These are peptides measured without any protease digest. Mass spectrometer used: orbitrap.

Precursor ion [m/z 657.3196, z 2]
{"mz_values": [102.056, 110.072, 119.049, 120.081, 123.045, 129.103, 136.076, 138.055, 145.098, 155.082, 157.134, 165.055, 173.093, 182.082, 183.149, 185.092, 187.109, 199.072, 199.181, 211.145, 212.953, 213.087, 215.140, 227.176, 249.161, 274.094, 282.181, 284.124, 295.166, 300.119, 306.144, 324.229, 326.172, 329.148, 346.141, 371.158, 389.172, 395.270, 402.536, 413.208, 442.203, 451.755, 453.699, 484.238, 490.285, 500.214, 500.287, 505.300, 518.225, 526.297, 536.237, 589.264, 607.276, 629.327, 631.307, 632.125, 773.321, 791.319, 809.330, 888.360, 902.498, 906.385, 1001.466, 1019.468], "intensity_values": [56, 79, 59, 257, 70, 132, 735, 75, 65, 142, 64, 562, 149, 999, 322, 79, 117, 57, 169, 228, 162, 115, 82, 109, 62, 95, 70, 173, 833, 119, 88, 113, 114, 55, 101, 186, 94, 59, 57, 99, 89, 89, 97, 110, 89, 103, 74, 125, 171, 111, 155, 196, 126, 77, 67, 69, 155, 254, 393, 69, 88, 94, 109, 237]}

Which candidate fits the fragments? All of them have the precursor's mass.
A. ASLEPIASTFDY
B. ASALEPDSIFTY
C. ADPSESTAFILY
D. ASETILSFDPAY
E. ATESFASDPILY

Answer: E

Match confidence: very strong, 99%
Explained peaks: {"102.06": "immonium E", "120.08": "immonium F", "136.08": "immonium Y", "145.10": "a2+", "155.08": "b2-H2O+", "173.09": "b2+", "182.08": "y1+", "183.15": "PI-CO internal", "185.09": "DP-CO internal", "199.18": "IL-CO internal", "211.15": "PI internal", "213.09": "DP internal", "227.18": "IL internal", "284.12": "b3-H2O+", "295.17": "y2+", "300.12": "SDP internal", "306.14": "SFA internal", "324.23": "PIL internal", "326.17": "DPI internal", "371.16": "b4-H2O+", "389.17": "b4+", "505.30": "y4+", "518.23": "b5-H2O+", "536.24": "b5+", "589.26": "b6-H2O+", "607.28": "b6+", "791.32": "b8-H2O+", "809.33": "b8+", "906.39": "b9+", "1001.47": "b10-H2O+", "1019.47": "b10+"}